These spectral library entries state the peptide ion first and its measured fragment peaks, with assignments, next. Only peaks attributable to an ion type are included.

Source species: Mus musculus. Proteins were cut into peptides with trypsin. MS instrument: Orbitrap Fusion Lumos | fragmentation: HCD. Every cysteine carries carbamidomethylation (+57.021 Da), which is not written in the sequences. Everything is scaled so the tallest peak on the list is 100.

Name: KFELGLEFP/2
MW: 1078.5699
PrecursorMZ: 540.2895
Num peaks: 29
116.070 100 y1
120.080 58 immonium F
143.117 3 int. LG-CO
171.112 3 int. LG
243.133 4 int. EL
248.175 3 a2
249.122 3 int. FE-CO
263.138 46 y2
276.169 4 b2
277.117 7 int. FE
300.154 10 int. ELG
387.201 7 b3-H2O
390.201 4 int. FEL
405.211 10 b3
413.237 11 int. ELGL
447.222 8 int. FELG
490.300 3 a4
518.295 9 b4
557.306 4 b5-H2O
575.316 18 b5
660.404 10 a6
670.388 4 b6-H2O
688.399 29 b6
789.446 14 a7
799.430 15 b7-H2O
817.441 74 b7
936.513 15 a8
946.497 7 b8-H2O
964.508 32 b8
Match probability: 0.99